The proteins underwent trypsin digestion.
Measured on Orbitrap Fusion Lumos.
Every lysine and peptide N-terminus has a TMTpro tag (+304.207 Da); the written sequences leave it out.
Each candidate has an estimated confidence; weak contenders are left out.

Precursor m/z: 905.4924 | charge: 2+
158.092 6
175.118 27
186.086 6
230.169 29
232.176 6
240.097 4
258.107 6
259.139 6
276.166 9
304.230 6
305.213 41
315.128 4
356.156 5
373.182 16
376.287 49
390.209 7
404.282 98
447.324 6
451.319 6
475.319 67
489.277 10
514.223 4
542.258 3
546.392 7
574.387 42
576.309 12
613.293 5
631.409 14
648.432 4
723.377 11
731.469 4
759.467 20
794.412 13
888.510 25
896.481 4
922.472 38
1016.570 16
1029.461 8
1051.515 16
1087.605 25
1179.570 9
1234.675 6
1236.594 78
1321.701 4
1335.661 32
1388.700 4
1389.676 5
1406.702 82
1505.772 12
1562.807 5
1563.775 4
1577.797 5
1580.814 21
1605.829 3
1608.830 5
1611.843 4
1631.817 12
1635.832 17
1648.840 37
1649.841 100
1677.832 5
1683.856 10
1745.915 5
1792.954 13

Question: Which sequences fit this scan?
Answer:
1. VAVGQEQAFSVNTR - high

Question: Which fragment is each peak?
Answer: 404.282 = b1 | 1406.702 = y13 | 1236.594 = y11 | 475.319 = b2 | 376.287 = a1 | 574.387 = b3 | 305.213 = intact tag | 922.472 = y8 | 1335.661 = y12 | 175.118 = y1 | 1087.605 = b8 | 888.510 = b6 | 759.467 = b5 | 1051.515 = y9 | 373.182 = y3-NH3 | 1016.570 = b7 | 631.409 = b4 | 794.412 = y7 | 576.309 = y5 | 723.377 = y6 | 489.277 = y4 | 1179.570 = y10 | 276.166 = y2 | 546.392 = a3 | 390.209 = y3 | 259.139 = y2-NH3 | 258.107 = internal QE | 447.324 = a2 | 1234.675 = b9 | 158.092 = y1-NH3 | 186.086 = internal GQ | 1389.676 = y13-NH3 | 1321.701 = b10 | 1388.700 = y13-H2O | 896.481 = precursor-H2O 2+ | 731.469 = a5 | 315.128 = internal GQE | 240.097 = internal QE-H2O

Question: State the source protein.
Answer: Filamin-C (Flnc, Q8VHX6), residues 979 to 992.

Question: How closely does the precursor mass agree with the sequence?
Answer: Theoretical m/z = 905.4926, thus error = -0.2 ppm.